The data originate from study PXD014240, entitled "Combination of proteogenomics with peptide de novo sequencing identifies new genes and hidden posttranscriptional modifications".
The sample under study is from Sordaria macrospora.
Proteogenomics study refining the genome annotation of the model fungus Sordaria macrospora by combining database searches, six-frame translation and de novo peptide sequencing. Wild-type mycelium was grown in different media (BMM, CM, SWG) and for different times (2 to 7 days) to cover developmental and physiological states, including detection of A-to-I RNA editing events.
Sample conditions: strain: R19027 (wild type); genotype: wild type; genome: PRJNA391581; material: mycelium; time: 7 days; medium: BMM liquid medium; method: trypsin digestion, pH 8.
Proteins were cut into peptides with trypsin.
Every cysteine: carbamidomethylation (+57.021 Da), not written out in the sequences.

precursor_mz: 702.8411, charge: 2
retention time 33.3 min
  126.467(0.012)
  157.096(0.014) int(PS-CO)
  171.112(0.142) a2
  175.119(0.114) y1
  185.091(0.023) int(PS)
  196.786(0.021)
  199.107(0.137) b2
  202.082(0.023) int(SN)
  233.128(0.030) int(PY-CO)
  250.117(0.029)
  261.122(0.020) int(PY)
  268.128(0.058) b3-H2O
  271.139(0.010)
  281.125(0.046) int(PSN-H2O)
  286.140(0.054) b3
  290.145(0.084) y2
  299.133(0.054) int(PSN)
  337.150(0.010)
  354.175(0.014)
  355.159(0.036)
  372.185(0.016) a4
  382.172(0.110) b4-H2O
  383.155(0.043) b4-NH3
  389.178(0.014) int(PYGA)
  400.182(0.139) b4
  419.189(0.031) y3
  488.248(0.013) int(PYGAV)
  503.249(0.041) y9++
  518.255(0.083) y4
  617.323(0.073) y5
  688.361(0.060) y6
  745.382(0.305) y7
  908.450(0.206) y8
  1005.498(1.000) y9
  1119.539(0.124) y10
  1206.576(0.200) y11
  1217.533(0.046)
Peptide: TPSNPYGAVVEDR (confidence 0.99)
Modified residues: none
Formula: C60H93N17O22
Bonds covered: 11 of 12
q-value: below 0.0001
Organism: Sordaria macrospora
Neutral mass: 1403.668 Da